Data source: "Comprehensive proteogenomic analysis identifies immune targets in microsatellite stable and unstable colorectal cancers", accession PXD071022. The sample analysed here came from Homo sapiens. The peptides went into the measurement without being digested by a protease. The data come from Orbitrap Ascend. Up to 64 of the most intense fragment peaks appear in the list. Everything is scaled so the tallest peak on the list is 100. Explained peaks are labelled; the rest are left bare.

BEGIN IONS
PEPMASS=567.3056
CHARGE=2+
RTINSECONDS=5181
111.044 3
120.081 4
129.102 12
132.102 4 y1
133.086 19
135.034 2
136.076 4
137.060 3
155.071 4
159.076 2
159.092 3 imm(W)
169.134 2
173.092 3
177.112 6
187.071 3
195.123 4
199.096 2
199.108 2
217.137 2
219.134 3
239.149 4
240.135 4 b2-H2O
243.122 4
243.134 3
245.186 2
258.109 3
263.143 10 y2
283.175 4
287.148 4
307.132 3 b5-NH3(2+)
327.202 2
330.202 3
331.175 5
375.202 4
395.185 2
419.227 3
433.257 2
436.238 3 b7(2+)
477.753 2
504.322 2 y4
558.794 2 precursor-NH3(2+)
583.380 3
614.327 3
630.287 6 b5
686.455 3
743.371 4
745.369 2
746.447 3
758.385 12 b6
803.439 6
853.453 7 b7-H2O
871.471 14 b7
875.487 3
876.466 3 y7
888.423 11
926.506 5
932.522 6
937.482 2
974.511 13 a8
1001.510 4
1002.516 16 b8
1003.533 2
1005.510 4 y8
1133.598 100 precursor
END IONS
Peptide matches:
1. KEGEWKIML - 99%
Mass error: +1.4 ppm
Bond coverage: 6 of 8
From protein: Syntaxin-binding protein 3 (STXBP3, O00186)
Residues: 28-36
Organism: Homo sapiens
Observed mass: 1132.597 Da
Stretches of unproven order: G3-W5